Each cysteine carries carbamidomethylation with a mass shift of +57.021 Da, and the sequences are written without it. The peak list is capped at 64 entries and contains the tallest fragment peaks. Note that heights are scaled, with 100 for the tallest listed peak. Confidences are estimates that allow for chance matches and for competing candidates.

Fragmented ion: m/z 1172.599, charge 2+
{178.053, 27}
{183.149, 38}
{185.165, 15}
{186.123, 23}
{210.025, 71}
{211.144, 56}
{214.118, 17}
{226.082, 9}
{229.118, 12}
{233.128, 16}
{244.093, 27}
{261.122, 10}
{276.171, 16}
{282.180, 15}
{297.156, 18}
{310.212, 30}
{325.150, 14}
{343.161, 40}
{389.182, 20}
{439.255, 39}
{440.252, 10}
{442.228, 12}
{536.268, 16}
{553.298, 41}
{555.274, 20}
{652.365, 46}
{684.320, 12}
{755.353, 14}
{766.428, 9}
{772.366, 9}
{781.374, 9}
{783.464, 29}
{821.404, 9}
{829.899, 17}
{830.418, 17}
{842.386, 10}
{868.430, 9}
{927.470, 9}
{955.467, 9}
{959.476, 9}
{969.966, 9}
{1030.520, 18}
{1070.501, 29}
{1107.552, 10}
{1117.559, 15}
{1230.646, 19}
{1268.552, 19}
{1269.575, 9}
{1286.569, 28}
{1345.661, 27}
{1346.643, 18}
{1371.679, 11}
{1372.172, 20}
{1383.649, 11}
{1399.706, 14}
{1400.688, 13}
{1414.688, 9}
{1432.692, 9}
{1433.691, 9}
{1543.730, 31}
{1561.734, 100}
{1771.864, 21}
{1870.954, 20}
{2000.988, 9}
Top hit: FKPLAGTDEASLDSEPLVENVL [99%]
PTMs: none
Theoretical neutral mass: 2343.1846 Da
Share of listed intensity explained: 50%
Protein: Coilin (COIL, Q8RWK8)
Position in protein: 340-361
Cleavage: one end was not made by the enzyme
Residues whose order the peaks leave open: F1-K2, P3-E9, E19-L22
Peak labels:
b2 276.171
internal PLA 282.180
internal PLV 310.212
internal VEN-H2O 325.150
internal VEN 343.161
internal EPLV 439.255
internal PLAGT 440.252
internal VENV 442.228
internal PLVEN 553.298
internal PLAGTD 555.274
internal PLVENV 652.365
y7-NH3 766.428
b15-H2O++ 772.366
b15++ 781.374
y7 783.464
b16++ 829.899
b18-NH3++ 927.470
b9 959.476
b10 1030.520
b11 1117.559
b12 1230.646
b13 1345.661
b14-H2O 1414.688
b14 1432.692
b14 iso1 1433.691
b15-H2O 1543.730
b15 1561.734
b17 1771.864
b18 1870.954

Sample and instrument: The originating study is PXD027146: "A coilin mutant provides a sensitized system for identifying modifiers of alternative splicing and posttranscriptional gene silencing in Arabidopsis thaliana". The sample originates from Arabidopsis thaliana. Recorded for this sample: strain: Col-0; material: seedlings; time: 2 weeks old. The sample was digested using trypsin. Tandem mass spectra were obtained on Q Exactive by means of HCD fragmentation.